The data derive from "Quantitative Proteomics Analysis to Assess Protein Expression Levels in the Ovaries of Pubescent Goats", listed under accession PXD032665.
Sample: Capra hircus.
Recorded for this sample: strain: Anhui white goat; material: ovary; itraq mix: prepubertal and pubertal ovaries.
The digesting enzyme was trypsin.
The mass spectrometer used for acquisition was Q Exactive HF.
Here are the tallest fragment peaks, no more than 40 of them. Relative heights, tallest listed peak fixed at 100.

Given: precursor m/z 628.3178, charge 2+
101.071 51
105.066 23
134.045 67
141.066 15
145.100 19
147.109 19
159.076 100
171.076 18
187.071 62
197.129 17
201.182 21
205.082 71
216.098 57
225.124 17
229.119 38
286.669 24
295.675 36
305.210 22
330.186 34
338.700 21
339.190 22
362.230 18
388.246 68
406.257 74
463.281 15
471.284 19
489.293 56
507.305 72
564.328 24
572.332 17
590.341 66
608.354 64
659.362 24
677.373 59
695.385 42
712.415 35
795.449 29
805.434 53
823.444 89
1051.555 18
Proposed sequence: [iTRAQ8plex]-TTTSQLDAD [high]
Chemical formula: C44[13C]7H86N13[15N]O22
Measured neutral mass: 1254.621 Da
Cleavage: one end was not made by the enzyme
Order not fixed by the main ion series: L6-D7
Marked peaks: 134.045 y1 +D; 205.082 y2 +A; 406.257 b1 +[iTRAQ8plex]-T; 507.305 b2 +T; 608.354 b3 +T; 695.385 b4 +S; 823.444 b5 +Q; 1051.555 b7 +LD; 187.071 y2-H2O; 489.293 b2-H2O; 590.341 b3-H2O; 677.373 b4-H2O; 805.434 b5-H2O; 795.449 a5; 216.098 internal SQ; 229.119 internal LD; 101.071 immonium Q; 305.210 whole tag